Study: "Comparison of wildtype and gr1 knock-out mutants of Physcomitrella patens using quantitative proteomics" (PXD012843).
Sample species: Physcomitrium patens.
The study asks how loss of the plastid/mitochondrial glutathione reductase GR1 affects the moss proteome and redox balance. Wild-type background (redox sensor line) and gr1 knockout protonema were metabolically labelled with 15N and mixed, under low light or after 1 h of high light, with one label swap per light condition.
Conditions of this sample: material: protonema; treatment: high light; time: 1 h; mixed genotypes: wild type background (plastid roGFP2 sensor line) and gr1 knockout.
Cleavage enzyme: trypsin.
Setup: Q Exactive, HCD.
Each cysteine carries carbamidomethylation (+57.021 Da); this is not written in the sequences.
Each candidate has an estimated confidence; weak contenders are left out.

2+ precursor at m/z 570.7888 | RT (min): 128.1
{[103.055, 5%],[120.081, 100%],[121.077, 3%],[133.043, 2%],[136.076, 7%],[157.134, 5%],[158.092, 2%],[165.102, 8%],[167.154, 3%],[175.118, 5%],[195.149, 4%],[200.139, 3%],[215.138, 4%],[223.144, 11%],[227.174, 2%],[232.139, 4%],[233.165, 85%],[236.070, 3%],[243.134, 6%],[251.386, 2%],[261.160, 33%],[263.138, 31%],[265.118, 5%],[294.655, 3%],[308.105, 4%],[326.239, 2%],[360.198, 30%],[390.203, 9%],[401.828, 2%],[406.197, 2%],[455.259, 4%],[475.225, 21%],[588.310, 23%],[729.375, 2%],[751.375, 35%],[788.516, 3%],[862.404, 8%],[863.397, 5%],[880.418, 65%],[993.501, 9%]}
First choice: FLEYLDQGR 0.99
PTMs: none; Chemical formula: C52H77N13O16; Calculated mass: 1139.5611 Da; Precursor mass error: +1.7 ppm; Cleavages seen: 8 of 8; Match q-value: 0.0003; Measured neutral mass: 1139.563 Da; Stretches of unproven order: none
Annotation: F immonium = 120.081, a2 = 233.165, y7 = 880.418, y6 = 751.375, b2 = 261.160, y3 = 360.198, y5 = 588.310, y4 = 475.225, b3 = 390.203, y8 = 993.501, y7-H2O = 862.404, Y immonium = 136.076, internal LE = 243.134, y1 = 175.118, y7-NH3 = 863.397, internal LE-CO = 215.138, y2 = 232.139, y5(2+) = 294.655, internal LEY = 406.197, y1-NH3 = 158.092